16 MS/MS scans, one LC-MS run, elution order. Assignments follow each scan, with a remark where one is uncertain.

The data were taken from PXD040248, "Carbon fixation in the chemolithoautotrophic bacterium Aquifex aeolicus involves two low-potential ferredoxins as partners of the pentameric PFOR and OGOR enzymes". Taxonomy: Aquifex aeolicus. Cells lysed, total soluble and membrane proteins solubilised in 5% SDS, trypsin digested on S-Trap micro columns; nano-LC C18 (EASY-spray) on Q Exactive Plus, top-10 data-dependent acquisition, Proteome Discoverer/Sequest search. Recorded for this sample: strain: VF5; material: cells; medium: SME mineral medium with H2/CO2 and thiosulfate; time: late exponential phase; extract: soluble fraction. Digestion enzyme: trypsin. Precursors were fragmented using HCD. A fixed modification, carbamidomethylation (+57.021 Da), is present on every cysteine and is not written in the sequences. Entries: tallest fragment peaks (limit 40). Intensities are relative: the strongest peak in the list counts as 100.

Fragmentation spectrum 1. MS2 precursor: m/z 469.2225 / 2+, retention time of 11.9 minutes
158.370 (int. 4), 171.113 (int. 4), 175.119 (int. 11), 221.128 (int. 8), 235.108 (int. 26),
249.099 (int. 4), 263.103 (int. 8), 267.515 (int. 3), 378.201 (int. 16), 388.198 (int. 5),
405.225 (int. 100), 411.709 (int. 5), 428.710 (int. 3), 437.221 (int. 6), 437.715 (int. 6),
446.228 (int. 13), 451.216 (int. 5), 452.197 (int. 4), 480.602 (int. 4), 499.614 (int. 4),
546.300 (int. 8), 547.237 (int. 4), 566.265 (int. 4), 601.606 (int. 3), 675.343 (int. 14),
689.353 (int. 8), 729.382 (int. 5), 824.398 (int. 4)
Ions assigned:
mz,ion
546.300,y4
675.343,y5 +E
411.709,y6++ +F
263.103,b2 +DF
235.108,a2
Candidate sequences: {"DFENERK": "70%"}

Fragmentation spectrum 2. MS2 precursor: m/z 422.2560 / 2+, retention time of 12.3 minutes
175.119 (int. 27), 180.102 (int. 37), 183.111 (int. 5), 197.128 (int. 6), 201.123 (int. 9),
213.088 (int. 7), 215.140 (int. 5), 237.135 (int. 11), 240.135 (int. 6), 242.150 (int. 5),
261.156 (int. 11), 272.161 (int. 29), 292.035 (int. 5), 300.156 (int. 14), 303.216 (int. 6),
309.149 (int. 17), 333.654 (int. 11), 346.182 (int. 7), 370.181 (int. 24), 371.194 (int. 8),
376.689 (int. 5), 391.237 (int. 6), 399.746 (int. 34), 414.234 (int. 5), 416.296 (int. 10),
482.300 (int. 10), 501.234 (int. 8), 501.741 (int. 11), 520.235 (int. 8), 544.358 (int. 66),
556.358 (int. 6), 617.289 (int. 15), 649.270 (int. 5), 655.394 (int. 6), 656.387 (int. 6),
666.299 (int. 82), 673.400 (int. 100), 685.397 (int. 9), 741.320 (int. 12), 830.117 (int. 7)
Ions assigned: nothing assigned
Candidate sequences: none found

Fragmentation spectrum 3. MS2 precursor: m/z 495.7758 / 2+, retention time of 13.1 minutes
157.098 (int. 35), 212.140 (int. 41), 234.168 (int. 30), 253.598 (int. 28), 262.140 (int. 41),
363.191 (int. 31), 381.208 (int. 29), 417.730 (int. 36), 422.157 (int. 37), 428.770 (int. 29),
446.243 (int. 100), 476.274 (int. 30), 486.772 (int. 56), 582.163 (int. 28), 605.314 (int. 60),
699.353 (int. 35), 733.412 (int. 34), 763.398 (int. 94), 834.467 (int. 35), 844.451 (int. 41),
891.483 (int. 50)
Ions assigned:
mz,ion
262.140,y2 +DK
363.191,y3 +T
476.274,y4 +I
605.314,y5 +E
733.412,y6 +K
834.467,y7 +T
417.730,y7++
891.483,y8 +G
446.243,y8++
157.098,b2 +VG
844.451,b8
486.772,p-H2O++
Candidate sequences: {"VGTKEITDK": "99%"}

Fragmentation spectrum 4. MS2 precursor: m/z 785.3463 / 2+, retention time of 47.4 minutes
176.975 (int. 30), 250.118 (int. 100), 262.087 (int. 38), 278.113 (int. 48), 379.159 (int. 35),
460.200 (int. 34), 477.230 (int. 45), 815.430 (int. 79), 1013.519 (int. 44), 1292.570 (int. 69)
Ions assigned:
mz,ion
477.230,y4
815.430,y7 +PQI
1292.570,y11
278.113,b2 +NY
379.159,b3 +T
460.200,y4-NH3
250.118,a2
262.087,int TC
Candidate sequences: {"NYTCESPQIQSDK": "90%"}

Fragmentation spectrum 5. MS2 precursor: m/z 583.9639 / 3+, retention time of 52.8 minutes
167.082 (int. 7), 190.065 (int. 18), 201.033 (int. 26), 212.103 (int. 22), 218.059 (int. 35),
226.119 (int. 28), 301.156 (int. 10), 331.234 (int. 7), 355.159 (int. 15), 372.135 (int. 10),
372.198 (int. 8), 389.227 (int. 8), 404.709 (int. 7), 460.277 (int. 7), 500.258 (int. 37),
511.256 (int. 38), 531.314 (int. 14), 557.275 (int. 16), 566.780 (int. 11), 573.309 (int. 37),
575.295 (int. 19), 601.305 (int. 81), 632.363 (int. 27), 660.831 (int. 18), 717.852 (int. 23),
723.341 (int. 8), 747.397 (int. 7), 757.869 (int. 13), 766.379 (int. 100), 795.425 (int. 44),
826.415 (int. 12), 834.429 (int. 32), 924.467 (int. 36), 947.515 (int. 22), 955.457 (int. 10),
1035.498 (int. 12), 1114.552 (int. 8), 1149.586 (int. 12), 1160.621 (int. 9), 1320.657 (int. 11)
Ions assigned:
mz,ion
331.234,y3 +AIK
460.277,y4 +E
531.314,y5 +A
632.363,y6 +T
795.425,y7 +Y
924.467,y8 +E
1149.586,y10 +PQ
575.295,y10++
372.198,b3 +RQS
500.258,b4 +Q
601.305,b5 +T
301.156,b5++
826.415,b7 +PQ
955.457,b8 +E
1035.498,y9-NH3
566.780,y10-NH3++
404.709,b7-H2O++
573.309,a5
226.119,int PQ
355.159,int PQE
Candidate sequences: {"RQSQTPQEYTAEAIK": "99%"}
Likely interfering peptide: GCPNCGGVISSDRLEK (3+, m/z 583.61): b2 218.059, y6 747.397, y7 834.429, y8 947.515, y11 1160.621, y12 1320.657

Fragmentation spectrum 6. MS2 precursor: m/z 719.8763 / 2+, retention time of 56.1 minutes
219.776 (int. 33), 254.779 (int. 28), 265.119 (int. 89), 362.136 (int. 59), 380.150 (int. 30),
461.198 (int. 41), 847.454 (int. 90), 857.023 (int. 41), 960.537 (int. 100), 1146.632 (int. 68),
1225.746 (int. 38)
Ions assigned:
mz,ion
847.454,y7
960.537,y8 +I
1146.632,y10 +SV
380.150,b3 +EYS
362.136,b3-H2O
461.198,b4-H2O
265.119,a2
Candidate sequences: {"EYSVIENSEIKK": "90%"}

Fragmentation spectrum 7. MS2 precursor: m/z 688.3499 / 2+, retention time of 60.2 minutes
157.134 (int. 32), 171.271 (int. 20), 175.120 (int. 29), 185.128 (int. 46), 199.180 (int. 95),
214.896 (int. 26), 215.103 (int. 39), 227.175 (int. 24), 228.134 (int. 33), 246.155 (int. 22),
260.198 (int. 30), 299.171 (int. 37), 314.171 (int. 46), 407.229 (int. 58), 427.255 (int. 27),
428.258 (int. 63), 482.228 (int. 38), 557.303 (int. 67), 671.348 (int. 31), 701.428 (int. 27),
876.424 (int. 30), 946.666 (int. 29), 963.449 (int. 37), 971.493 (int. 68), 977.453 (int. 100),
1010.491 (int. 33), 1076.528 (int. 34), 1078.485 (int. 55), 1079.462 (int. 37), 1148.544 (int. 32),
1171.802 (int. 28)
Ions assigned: nothing assigned
Candidate sequences: unknown

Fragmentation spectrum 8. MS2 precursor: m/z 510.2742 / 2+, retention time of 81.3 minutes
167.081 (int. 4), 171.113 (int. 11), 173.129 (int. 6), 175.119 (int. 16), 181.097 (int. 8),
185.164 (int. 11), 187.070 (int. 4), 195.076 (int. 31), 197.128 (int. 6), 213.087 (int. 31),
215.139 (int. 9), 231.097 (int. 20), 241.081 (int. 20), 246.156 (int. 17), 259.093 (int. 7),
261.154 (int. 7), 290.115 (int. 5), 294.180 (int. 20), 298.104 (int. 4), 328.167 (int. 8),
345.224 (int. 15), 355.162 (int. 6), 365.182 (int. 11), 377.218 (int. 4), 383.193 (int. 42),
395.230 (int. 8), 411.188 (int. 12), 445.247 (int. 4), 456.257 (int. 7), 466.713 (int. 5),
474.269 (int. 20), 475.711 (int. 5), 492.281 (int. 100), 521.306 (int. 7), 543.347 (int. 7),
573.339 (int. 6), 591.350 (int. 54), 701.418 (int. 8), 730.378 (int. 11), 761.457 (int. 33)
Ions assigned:
mz,ion
294.180,y2 +FK
395.230,y3 +T
492.281,y4 +P
591.350,y5 +V
761.457,y7 +GI
259.093,b2 +EE
377.218,y3-H2O
474.269,y4-H2O
573.339,y5-H2O
241.081,b2-H2O
298.104,b3-H2O
411.188,b4-H2O
231.097,a2
171.113,int GI
187.070,int EG
197.128,int VP
445.247,int VPTF
Candidate sequences: {"EEGIVPTFK": "99%"}

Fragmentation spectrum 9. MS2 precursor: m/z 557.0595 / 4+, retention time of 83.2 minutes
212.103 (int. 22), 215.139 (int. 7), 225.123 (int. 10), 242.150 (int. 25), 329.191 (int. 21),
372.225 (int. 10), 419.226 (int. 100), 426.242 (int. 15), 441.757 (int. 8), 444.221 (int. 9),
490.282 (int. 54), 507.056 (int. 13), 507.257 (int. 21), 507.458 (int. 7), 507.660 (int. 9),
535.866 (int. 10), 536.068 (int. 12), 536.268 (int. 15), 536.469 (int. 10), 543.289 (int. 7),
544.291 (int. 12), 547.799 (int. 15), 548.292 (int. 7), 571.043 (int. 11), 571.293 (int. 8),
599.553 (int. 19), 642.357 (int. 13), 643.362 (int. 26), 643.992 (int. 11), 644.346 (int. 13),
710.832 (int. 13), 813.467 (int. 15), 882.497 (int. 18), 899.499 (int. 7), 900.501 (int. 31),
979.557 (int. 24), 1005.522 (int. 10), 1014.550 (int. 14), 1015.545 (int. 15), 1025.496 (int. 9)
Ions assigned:
mz,ion
372.225,y3 +PQK
882.497,y8
441.757,y8++
979.557,y9 +P
490.282,y9++
242.150,b2 +LQ
1005.522,b8
225.123,b2-NH3
Candidate sequences: {"LQIETYKEIQPPEGVKPQK": "90%"}

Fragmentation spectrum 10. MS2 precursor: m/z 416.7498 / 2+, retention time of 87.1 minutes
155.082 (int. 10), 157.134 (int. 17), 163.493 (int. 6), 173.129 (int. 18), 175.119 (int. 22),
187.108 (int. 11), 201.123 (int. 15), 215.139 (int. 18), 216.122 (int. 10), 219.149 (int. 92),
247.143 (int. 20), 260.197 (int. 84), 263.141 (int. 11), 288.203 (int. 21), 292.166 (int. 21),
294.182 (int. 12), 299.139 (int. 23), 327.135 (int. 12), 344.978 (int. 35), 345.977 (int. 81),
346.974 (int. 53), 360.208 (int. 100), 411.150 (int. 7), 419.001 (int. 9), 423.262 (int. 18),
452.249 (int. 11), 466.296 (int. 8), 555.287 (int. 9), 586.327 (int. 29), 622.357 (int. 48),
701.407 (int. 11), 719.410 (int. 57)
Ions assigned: nothing assigned
Candidate sequences: no confident match

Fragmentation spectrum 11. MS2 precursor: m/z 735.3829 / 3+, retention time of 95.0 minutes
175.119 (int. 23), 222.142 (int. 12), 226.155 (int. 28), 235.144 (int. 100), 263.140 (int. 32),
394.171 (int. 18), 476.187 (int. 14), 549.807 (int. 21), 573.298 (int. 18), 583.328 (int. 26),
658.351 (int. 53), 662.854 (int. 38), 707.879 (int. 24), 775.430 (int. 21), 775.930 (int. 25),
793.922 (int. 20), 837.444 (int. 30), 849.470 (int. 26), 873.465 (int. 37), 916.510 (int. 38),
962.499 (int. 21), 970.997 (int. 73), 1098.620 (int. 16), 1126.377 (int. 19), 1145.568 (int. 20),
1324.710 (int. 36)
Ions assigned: nothing assigned
Candidate sequences: unknown

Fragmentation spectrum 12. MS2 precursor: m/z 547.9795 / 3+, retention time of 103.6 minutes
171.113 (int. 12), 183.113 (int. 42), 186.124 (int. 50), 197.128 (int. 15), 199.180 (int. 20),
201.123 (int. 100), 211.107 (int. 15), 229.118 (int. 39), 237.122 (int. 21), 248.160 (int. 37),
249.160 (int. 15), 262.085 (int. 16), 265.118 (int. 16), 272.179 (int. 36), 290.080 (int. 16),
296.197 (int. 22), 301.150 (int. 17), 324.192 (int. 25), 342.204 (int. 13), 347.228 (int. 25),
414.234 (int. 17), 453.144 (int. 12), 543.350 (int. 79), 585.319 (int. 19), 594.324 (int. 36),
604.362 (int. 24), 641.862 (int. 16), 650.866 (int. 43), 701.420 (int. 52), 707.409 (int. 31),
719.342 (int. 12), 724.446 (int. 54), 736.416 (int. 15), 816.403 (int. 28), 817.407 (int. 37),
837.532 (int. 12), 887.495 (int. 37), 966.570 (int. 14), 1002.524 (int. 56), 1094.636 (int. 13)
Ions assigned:
mz,ion
724.446,y6
837.532,y7 +I
966.570,y8 +E
1094.636,y9 +Q
604.362,y10++ +I
736.416,y12++ +TY
171.113,b2 +GI
Candidate sequences: {"GITYIQEIPKNPLR": "90%"}

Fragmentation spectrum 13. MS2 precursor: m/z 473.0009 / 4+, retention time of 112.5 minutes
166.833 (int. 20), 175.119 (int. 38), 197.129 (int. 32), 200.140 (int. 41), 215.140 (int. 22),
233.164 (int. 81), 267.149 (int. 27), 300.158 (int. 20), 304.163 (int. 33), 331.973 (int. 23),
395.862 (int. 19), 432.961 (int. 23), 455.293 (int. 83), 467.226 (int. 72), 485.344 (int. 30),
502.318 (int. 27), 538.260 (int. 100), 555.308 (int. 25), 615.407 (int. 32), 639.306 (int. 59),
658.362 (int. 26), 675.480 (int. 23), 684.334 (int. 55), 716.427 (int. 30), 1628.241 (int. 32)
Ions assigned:
mz,ion
175.119,y1 +R
304.163,y2 +E
467.226,y3 +Y
538.260,y4 +A
639.306,y5 +T
200.140,b2 +AK
Candidate sequences: {"AKEGFKEIFSLTAYER": "90%"}

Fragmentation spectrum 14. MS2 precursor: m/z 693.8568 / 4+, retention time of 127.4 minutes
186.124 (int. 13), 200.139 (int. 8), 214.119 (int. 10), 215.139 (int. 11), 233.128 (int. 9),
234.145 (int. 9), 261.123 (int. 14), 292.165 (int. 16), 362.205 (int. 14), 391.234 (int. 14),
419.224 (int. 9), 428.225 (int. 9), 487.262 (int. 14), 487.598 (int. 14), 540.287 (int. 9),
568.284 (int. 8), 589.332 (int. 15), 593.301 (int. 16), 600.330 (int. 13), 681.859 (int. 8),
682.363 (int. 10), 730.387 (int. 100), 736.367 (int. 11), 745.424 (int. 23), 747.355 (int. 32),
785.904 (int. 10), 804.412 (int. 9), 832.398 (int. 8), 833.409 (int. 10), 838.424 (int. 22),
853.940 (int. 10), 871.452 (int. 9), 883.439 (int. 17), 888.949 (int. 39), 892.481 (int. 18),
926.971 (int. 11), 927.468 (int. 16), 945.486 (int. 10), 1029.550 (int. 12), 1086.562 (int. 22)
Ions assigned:
mz,ion
234.145,y2 +SK
362.205,y4 +GA
589.332,y7 +GGI
745.424,y9 +GV
892.481,y10 +F
1029.550,y11 +H
1086.562,y12 +G
600.330,y13++ +L
681.859,y14++ +Y
730.387,y15++ +P
487.262,y15+++
838.424,y17++ +SE
888.949,y18++ +T
945.486,y19++ +I
292.165,b2 +YK
391.234,b3 +V
736.367,b6 +PM[+15.9949]T
883.439,b7 +F
804.412,b22+++
785.904,y16-H2O++
540.287,b9-H2O++
214.119,int GVG
215.139,int IT
233.128,int PY-CO
261.123,int PY
568.284,int PYLGH
487.598,y15+++ iso1
682.363,y14++ iso1
Candidate sequences: {"YKVPM[+15.9949]TFITSEPYLGHFGVGGIGASK": "99%"}

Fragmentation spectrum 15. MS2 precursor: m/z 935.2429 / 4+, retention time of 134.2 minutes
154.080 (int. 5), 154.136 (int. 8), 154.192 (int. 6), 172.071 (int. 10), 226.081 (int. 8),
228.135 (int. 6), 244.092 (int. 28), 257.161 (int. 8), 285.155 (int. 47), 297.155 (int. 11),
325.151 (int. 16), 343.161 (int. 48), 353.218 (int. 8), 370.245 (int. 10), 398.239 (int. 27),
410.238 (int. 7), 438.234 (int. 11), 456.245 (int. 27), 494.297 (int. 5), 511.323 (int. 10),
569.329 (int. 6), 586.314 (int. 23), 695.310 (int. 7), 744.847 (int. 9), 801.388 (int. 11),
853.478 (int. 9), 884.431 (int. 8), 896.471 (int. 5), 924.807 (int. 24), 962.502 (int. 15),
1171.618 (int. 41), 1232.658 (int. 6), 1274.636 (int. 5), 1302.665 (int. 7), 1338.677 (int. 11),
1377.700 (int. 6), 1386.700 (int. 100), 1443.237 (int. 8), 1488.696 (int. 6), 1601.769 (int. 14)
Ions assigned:
mz,ion
1171.618,y10
586.314,y10++
1302.665,y23++
1386.700,y25++ +PA
924.807,y25+++
1443.237,y26++ +I
962.502,y26+++
244.092,b2 +EN
343.161,b3 +V
456.245,b4 +I
569.329,b5 +I
853.478,b8 +GNI
1377.700,y25-H2O++
226.081,b2-H2O
325.151,b3-H2O
438.234,b4-H2O
172.071,int GN
228.135,int NI
285.155,int IGN
398.239,int IIGN
Candidate sequences: {"ENVIIGNIIPAGTGVDEYREVDVIPAEEKVLEEK": "60%"}

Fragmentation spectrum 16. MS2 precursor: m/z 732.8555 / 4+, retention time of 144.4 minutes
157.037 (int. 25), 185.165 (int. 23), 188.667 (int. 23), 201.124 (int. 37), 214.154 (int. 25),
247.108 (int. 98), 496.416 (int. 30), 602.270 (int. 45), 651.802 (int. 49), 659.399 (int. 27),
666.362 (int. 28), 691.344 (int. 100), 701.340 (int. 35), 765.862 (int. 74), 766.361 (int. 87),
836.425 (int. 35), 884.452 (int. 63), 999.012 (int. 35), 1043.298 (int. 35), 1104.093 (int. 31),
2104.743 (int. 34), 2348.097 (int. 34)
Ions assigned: nothing assigned
Candidate sequences: unassigned